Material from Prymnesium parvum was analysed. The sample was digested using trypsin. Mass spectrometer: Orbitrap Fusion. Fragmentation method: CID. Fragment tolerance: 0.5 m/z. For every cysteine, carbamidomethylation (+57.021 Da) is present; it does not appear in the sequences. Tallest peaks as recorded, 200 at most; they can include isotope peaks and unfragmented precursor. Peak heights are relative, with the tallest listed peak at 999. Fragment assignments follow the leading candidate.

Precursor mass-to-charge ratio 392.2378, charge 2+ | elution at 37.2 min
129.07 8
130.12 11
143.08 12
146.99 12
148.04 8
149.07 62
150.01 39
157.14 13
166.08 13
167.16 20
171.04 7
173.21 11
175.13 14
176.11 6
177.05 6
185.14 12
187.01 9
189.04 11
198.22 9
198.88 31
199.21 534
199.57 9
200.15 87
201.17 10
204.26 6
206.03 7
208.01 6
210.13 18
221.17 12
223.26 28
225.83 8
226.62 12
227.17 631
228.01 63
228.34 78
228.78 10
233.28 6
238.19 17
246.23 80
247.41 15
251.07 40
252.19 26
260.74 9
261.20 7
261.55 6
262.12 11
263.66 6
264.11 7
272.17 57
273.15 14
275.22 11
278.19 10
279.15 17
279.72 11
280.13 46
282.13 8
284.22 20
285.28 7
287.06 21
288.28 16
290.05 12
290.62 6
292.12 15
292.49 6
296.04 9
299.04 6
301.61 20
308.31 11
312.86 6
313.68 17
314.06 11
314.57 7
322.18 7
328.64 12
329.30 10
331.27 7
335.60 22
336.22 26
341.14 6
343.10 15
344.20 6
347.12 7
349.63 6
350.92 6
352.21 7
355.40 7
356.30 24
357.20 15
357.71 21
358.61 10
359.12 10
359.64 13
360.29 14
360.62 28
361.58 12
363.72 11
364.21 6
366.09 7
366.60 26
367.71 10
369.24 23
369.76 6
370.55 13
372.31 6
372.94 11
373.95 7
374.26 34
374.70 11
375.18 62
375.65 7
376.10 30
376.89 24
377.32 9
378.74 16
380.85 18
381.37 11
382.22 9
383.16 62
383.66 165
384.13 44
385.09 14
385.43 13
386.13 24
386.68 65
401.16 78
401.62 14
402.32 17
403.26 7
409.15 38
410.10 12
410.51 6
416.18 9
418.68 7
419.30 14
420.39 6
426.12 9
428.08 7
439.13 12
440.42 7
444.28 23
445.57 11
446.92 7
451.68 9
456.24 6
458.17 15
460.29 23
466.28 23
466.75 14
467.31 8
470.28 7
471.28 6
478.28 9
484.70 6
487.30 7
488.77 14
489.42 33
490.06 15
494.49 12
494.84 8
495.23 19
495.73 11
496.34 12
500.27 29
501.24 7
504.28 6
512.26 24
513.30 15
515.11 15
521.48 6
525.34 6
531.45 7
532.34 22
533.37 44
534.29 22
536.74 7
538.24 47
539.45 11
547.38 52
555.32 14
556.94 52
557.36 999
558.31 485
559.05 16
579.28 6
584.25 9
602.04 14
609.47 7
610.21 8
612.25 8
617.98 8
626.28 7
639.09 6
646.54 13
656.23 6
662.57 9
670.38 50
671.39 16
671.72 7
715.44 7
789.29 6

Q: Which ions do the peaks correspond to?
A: 272.17 y2, 401.16 y3, 500.27 y4, 557.36 y5, 670.38 y6, 227.17 b2, 512.26 b5, 199.21 a2, 501.24 y4 isotope, 558.31 y5 isotope, 671.39 y6 isotope

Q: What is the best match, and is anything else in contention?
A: IIGVEPR
Confidence in the match: 98%

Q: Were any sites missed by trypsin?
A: Missed cleavages: none.

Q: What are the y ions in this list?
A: y2, y3, y4, y5 and y6.